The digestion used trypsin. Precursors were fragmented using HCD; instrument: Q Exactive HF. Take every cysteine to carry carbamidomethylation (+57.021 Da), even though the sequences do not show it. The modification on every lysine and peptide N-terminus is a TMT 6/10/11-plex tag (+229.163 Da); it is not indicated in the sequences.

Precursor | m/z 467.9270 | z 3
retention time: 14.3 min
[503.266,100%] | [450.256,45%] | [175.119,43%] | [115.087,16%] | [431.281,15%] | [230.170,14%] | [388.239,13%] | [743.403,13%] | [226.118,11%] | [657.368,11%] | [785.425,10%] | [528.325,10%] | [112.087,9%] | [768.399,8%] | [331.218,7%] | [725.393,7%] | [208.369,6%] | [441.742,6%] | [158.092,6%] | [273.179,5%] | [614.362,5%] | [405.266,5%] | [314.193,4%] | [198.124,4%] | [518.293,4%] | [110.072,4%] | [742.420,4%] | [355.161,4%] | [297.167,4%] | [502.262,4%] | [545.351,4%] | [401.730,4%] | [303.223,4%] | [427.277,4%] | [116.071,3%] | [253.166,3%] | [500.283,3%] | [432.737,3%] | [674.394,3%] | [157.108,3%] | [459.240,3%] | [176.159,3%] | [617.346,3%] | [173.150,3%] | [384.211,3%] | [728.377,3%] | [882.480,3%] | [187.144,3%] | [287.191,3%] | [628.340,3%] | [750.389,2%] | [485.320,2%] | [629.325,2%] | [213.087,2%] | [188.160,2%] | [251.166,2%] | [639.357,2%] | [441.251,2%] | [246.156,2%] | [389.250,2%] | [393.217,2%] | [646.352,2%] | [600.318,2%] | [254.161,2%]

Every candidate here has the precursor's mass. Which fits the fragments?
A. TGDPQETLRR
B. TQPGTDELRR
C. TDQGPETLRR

Option A: TGDPQETLRR.

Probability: 99%
Assigned peaks: y1 (175.119); y4 (545.351); y4²⁺ (273.179); y5 (674.394); y6²⁺ (401.730); y7²⁺ (450.256); b1 (331.218); b2 (388.239); b3 (503.266); b4 (600.318); b5 (728.377); y1-H2O (157.108); y1-NH3 (158.092); y2-NH3 (314.193); y3-NH3 (427.277); y4-NH3 (528.325); y5-NH3 (657.368); y6-NH3 (785.425); y6-NH3²⁺ (393.217); y7-NH3 (882.480); y7-H2O²⁺ (441.251); y7-NH3²⁺ (441.742); a1 (303.223); internal-PQ-CO (198.124); internal-DP (213.087); internal-PQ (226.118); internal-PQE (355.161); internal-ETLR (500.283); internal-PQETLR (725.393); immonium R-NH3 (112.087); intact tag (230.170)